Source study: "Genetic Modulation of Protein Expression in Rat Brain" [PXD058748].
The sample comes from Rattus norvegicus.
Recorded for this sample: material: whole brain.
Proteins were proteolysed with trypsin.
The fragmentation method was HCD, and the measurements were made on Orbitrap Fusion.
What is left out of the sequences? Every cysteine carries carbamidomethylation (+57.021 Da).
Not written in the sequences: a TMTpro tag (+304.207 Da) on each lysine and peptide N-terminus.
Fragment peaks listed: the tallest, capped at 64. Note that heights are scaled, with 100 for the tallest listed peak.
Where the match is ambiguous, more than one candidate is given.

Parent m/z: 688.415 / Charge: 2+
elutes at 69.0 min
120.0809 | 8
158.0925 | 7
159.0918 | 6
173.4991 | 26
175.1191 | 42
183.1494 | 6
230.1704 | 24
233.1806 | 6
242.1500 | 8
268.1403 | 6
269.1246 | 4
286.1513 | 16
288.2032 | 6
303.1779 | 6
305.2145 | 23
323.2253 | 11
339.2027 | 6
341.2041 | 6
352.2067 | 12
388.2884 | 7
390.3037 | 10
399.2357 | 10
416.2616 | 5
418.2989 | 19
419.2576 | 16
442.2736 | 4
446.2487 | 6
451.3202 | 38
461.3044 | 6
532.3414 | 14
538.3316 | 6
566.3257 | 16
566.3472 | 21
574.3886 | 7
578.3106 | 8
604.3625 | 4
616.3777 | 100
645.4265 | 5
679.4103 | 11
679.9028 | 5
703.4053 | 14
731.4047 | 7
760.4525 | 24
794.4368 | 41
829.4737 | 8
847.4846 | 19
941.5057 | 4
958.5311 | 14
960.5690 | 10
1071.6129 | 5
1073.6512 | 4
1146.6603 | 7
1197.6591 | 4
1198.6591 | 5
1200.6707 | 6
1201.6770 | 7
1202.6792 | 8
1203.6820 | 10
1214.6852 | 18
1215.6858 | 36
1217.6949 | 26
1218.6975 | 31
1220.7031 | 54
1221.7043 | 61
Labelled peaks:
ion	m/z
y1	175.1191
y2	303.1779
y3	416.2616
y5	616.3777
y6	731.4047
y8	958.5311
b1	418.2989
b2	532.3414
b3	645.4265
b4	760.4525
b5	847.4846
b6	960.5690
b7	1073.6512
y1-NH3	158.0925
y2-NH3	286.1513
y3-NH3	399.2357
y8-NH3	941.5057
b5-H2O	829.4737
a1	390.3037
parent-H2O 2+	679.4103
parent-NH3 2+	679.9028
tag ion	305.2145
Possible identities: {"LNIDSIIQR": "99%"}
Modifications: only the fixed ones
Chemical formula: C54[13C]7H107N15[15N]2O18
Calculated monoisotopic mass: 1374.8156 Da
Backbone bonds with an ion: 8 of 8
Measured neutral mass: 1374.815 Da
Residues whose order the peaks leave open: none